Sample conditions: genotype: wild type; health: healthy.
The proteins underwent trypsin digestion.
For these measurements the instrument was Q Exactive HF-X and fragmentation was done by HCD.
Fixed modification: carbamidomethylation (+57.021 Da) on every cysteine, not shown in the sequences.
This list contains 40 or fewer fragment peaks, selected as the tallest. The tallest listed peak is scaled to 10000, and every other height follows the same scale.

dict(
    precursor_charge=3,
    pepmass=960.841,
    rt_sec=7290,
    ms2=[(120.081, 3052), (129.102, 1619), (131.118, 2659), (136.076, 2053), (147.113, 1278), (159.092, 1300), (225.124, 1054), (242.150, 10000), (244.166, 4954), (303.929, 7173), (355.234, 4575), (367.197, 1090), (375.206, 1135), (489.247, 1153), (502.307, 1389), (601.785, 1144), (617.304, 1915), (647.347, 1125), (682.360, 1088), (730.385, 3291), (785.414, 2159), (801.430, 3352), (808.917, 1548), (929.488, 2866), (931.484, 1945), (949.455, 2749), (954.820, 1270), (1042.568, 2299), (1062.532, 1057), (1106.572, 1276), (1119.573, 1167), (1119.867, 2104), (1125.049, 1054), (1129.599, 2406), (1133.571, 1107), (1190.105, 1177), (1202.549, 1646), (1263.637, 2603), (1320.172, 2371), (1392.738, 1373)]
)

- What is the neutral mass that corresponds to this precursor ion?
  Take the m/z, subtract 1.00728, multiply what remains by 3, and you get 2879.501 Da.

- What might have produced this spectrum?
  LQLFIQEVNHAVEETSLQALQNMPK
Confidence in the match: very high
Other contenders: -

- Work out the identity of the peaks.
  120.081 -> immonium F | 129.102 -> y1-H2O | 147.113 -> y1 | 225.124 -> b2-NH3 | 242.150 -> b2 | 244.166 -> y2 | 355.234 -> b3 | 375.206 -> y3 | 489.247 -> y4 | 502.307 -> b4 | 617.304 -> y5 | 647.347 -> b11²⁺ | 730.385 -> y6 | 785.414 -> y14-H2O²⁺ | 801.430 -> y7 | 929.488 -> y8 | 954.820 -> precursor-H2O³⁺ | 1042.568 -> y9 | 1125.049 -> y20-NH3²⁺ | 1129.599 -> y10 | 1133.571 -> y20²⁺ | 1190.105 -> y21²⁺ | 1263.637 -> y22²⁺ | 1320.172 -> y23²⁺ | 1392.738 -> b12

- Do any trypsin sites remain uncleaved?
  None were missed.